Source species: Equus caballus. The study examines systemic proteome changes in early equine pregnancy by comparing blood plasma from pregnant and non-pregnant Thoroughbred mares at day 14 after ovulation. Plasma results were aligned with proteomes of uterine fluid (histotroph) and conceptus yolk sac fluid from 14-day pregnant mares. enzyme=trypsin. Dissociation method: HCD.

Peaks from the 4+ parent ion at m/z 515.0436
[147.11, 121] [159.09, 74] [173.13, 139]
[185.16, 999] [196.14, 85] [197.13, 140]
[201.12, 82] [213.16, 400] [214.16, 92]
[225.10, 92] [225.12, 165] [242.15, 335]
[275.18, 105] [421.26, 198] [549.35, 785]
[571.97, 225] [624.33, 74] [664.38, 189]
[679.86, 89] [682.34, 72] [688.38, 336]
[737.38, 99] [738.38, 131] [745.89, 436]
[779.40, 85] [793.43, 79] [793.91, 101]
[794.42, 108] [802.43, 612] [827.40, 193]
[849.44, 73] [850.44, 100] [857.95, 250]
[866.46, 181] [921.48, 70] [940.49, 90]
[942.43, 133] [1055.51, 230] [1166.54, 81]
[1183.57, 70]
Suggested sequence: IVLQIDNARLAADDFRVK
P(correct): 99%
PTMs: none
Formula: C91H153N27O27
Monoisotopic mass: 2056.1429 Da
Explained intensity: 70%
Backbone bonds with an ion: 11 of 17
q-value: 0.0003
Measured neutral mass: 2056.145 Da
Residues whose order the peaks leave open: I1-V2, N7-L10, F15-V17
Fragment matches:
147.11,y1
549.35,y4
275.18,y4^2
664.38,y5
779.40,y6
850.44,y7
921.48,y8
688.38,y12^2
745.89,y13^2
802.43,y14^2
866.46,y15^2
213.16,b2
679.86,y12-17^2
737.38,y13-17^2
793.43,y14-18^2
793.91,y14-17^2
857.95,y15-17^2
185.16,a2
214.16,int LQ-28
242.15,int LQ
794.42,y14-17^2+i